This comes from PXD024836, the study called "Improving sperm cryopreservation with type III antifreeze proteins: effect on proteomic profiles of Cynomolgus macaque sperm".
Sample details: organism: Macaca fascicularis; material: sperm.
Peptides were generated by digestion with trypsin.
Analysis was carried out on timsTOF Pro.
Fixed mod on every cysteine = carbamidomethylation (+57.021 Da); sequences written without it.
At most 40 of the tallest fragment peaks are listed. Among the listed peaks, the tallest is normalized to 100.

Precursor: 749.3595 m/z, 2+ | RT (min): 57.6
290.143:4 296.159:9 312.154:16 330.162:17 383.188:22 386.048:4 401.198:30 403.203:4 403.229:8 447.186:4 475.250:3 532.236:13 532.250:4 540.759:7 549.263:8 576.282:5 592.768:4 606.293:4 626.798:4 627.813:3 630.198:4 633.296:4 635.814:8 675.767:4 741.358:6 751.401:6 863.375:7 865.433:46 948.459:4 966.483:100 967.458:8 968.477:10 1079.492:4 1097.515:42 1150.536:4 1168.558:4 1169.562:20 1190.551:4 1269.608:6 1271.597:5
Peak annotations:
y2: 290.143
y3: 403.229
y7: 865.433
y8: 966.483
y9: 1097.515
y9 2+: 549.263
y10: 1168.558
y11: 1269.608
b3: 330.162
b4: 401.198
b5: 532.250
b6: 633.296
y8-H2O: 948.459
y9-H2O: 1079.492
y9-NH3 2+: 540.759
y10-H2O: 1150.536
y10-NH3 2+: 576.282
y11-NH3 2+: 626.798
b3-H2O: 312.154
b4-H2O: 383.188
b11-H2O: 1190.551
Ranked matches:
1) DITAMTN[Deamidated]SLFIDR - 55%
Precursor neutral mass: 1496.704 Da